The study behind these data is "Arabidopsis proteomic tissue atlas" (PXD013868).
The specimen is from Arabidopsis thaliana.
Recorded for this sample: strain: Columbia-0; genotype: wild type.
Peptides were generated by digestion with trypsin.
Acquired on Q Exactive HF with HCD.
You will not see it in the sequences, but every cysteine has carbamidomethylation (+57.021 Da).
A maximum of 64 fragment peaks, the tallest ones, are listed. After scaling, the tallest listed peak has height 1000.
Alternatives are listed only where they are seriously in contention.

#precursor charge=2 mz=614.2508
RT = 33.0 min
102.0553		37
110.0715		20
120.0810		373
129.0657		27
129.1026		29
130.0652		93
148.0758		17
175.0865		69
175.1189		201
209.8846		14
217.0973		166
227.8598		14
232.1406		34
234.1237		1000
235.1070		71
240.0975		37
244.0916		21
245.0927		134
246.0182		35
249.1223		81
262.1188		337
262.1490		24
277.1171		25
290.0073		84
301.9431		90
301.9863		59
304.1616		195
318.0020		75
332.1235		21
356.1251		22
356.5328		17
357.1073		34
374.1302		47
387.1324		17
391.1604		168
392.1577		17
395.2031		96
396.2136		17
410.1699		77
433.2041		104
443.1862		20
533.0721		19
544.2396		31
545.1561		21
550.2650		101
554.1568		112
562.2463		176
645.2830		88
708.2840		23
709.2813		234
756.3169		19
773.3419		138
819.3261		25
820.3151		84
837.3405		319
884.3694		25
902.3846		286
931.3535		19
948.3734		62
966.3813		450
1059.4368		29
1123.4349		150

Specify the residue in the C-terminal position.
It is arginine (R).

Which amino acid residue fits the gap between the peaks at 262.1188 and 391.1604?
The two peaks differ by 129.0416; this matches glutamate (E), residue mass 129.0426.

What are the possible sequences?
NFEQM[+15.9949]EEER
How sure: 99%

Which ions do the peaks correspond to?
102.0553 [imm E], 120.0810 [imm F], 175.1189 [y1], 234.1237 [a2], 245.0927 [b2-17], 249.1223 [int(FE-28)], 262.1188 [b2], 277.1171 [int(FE)], 304.1616 [y2], 374.1302 [b3-17], 391.1604 [b3], 410.1699 [y6-18^2+], 433.2041 [y3], 544.2396 [y4-18], 562.2463 [y4], 645.2830 [y5-64], 709.2813 [y5], 773.3419 [y6-64], 819.3261 [y6-18], 820.3151 [y6-17], 837.3405 [y6], 902.3846 [y7-64], 948.3734 [y7-18], 966.3813 [y7]

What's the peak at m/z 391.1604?
At m/z 391.1604: b3, corresponding to the first 3 residues (NFE), charge 1+.

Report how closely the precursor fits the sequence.
A theoretical m/z of 614.2510 puts the error at -0.3 ppm.

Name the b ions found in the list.
b2 and b3.

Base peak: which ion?
m/z 234.1237 is a2: the first 2 residues (NF), charge 1+, minus CO.